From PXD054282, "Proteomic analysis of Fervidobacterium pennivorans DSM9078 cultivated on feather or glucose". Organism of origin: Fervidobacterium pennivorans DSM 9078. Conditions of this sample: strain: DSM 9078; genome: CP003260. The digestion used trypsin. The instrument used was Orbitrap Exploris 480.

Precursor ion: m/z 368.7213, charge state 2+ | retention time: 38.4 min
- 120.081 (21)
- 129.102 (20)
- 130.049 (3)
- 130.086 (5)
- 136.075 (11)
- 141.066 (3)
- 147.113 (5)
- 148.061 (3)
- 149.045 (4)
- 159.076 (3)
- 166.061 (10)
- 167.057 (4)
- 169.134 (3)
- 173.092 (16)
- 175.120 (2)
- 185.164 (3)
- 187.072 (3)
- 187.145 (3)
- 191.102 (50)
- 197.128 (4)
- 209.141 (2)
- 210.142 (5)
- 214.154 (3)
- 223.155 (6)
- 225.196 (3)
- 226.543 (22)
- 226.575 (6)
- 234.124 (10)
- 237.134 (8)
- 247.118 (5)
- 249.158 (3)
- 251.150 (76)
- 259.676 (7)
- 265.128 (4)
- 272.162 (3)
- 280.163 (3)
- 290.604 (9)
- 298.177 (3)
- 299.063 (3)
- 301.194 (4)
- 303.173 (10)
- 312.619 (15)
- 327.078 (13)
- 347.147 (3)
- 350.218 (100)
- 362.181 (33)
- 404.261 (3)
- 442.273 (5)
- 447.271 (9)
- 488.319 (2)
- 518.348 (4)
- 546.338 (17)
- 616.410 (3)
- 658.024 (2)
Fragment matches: 191.102 is y2, 251.150 is b2, 350.218 is b3, 447.271 is b4, 546.338 is b5, 173.092 is y2-18, 272.162 is y3-18, 303.173 is y6-18^2+, 223.155 is a2, 518.348 is a5, 169.134 is internal VP-28, 197.128 is internal VP, 209.141 is internal HV-28, 237.134 is internal HV, 280.163 is internal PVT-18, 298.177 is internal PVT
Shortlist:
#1 LHVPVTA (75%)
Measured neutral mass: 735.428 Da